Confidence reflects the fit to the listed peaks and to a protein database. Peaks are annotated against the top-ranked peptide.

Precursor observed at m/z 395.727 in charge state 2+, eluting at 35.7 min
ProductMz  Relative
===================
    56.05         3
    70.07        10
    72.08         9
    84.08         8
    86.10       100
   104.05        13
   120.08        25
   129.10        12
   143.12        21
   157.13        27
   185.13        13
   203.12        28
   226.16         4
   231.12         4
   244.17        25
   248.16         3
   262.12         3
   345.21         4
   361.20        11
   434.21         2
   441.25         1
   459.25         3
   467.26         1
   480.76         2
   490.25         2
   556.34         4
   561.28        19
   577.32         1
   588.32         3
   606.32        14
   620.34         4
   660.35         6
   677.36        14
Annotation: {"244.17": "y2", "345.21": "y3", "459.25": "y4", "606.32": "y5", "677.36": "y6", "185.13": "b2", "129.10": "y1-H2O", "226.16": "y2-H2O", "441.25": "y4-H2O", "588.32": "y5-H2O", "157.13": "a2", "262.12": "int FN", "434.21": "int AFNT", "70.07": "Imm-P", "84.08": "Imm-K-NH3", "86.10": "Imm-L/I", "120.08": "Imm-F"}
Rank 1: LAFNTPK
Estimated confidence: 0.99
PTMs: none | Molecular formula: C37H59N9O10 | Calculated mass: 789.4385 Da | Bond coverage: 5 of 6 | Measured neutral mass: 789.439 Da

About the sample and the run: The sample under study is from Mus musculus. Conditions of this sample: material: nuclear extract; extract: GFP-trap immunoprecipitate. The enzyme used for digestion was trypsin. MS instrument: Q Exactive HF-X | fragmentation: HCD.